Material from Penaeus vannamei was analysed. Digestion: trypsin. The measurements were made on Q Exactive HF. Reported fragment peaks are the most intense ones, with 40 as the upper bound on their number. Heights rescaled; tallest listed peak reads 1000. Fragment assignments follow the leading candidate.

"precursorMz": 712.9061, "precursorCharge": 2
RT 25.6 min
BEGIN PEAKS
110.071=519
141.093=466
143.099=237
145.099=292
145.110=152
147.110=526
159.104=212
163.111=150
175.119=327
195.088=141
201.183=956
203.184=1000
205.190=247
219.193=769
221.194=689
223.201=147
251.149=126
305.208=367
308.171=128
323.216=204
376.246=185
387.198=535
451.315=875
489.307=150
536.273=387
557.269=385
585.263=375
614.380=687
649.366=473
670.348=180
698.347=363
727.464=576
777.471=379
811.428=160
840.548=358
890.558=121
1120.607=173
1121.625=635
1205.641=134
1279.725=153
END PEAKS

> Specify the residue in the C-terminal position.
It is lysine (K).

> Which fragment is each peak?
451.315 is y1, 614.380 is y2, 727.464 is y3, 840.548 is y4, 489.307 is y5^2+, 585.263 is b6, 698.347 is b7, 811.428 is b8, 557.269 is a6, 670.348 is a7, 308.171 is int GHL, 110.071 is H immonium

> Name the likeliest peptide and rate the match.
1. STTTGHLIYK[iTRAQ8plex] | confident, 99%

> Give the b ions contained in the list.
b6, b7 and b8.

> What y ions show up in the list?
y1, y2, y3, y4 and y5.

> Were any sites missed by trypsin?
Missed sites: 0.

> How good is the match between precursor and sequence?
Expected m/z 712.9062; deviation -0.1 ppm.